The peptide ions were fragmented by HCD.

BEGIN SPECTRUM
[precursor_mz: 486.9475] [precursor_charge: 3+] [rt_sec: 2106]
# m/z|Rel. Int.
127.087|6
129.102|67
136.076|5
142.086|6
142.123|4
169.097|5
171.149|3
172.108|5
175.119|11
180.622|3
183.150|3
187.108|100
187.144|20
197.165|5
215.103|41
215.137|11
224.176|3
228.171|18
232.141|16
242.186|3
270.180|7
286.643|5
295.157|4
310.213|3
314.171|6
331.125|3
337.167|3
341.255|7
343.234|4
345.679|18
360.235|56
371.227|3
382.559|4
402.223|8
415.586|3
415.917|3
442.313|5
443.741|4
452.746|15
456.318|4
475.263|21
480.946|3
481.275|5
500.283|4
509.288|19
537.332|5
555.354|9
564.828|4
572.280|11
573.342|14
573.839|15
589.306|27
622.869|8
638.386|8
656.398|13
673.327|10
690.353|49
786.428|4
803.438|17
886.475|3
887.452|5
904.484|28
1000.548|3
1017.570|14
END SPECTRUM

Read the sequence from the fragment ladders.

The precursor, m/z 486.9475 with charge state 3+, has neutral mass 1457.821 Da.

Beginning at water plus a proton (19.018), read the y ions from the C-terminus:
y1 175.119: +156.101 = R
y2 232.141: +57.022 = G
y3 360.235: +128.094 = K
y4 475.263: +115.028 = D
y5 589.306: +114.043 = N
y6 690.353: +101.047 = T
y7 803.438: +113.085 = L/I
y8 904.484: +101.046 = T
y9 1017.570: +113.086 = L/I
Step from the last y ion to MH+: 441.26 = an unresolved gap

So far the sequence reads {441.26}LTLTNDKGR, with masses in place of the unread parts. Mass does not tell L from I, so L stands for either.

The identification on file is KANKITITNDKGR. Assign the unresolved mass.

Gap 441.26 -> KANK (441.270)
Peptide mass: 1457.831 Da (calculated).

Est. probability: 90%
Fragment annotation:
mz,ion
172.11,y3-NH3++
175.12,y1
180.62,y3++
187.14,IT-CO internal
215.14,IT internal
232.14,y2
242.19,KI internal
286.64,y5-NH3++
295.16,y5++
331.13,TND internal
337.17,y6-NH3++
343.23,KIT internal
345.68,y6++
360.24,y3
382.56,y10+++
402.22,y7++
443.74,y8-H2O++
452.75,y8++
456.32,KITI internal
475.26,y4
480.95,parent-H2O+++
481.28,parent-NH3+++
500.28,y9-H2O++
509.29,y9++
564.83,y10-NH3++
572.28,y5-NH3
589.31,y5
673.33,y6-NH3
690.35,y6
803.44,y7
886.48,y8-H2O
887.45,y8-NH3
904.48,y8
1000.55,y9-NH3
1017.57,y9